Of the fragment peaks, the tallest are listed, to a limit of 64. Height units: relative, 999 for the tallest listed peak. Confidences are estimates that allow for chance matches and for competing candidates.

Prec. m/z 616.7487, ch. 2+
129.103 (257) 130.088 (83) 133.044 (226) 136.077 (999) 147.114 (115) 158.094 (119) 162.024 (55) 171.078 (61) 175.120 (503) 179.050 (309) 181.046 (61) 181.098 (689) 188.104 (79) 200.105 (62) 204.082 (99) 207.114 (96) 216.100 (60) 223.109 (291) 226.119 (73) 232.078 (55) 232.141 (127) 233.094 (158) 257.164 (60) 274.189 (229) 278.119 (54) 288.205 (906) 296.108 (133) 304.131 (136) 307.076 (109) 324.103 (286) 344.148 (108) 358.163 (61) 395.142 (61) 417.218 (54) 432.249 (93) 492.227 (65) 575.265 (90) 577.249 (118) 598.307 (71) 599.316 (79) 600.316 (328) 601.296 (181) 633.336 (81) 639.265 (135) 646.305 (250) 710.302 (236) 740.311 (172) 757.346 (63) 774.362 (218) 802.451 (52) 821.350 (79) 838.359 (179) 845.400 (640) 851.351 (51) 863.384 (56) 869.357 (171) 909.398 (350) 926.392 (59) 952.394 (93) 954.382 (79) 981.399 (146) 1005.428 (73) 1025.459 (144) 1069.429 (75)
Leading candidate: YC[+57.0215]AQAM[+15.9949]MEGR [fairly confident]
PTMs: carbamidomethylation on C2 and oxidation on M6
Elemental formula: C48H77N15O17S3
Theoretical neutral mass: 1231.4784 Da
Error: +3.6 ppm
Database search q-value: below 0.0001
Protein match: Uncharacterized protein (A0A8R1WJT3)
Position in protein: 58-67
Organism: Bombyx mori
Neutral mass: 1231.483 Da
Assigned peaks:
C(cam) immonium 133.04
Y immonium 136.08
y1-NH3 158.09
y1 175.12
y2 232.14
a2 296.11
b2 324.10
b3 395.14
y4 492.23
y5-CH4SO 575.27
y5 639.27
y6-CH4SO 646.31
y6 710.30
y7-CH4SO 774.36
y7 838.36
y8-CH4SO 845.40
y8 909.40
y9-CH4SO 1005.43
y9 1069.43

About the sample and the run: Derived from Bombyx mori. Cryo-milled whole animals lysed in LDS/DTT, short NuPAGE gel run, in-gel trypsin digestion, C18 StageTips; 50 cm C18 nanoLC, Orbitrap Exploris 480, positive mode, top-20 DDA; MaxQuant LFQ. Cleaved with trypsin. Instrument: Orbitrap Exploris 480, HCD.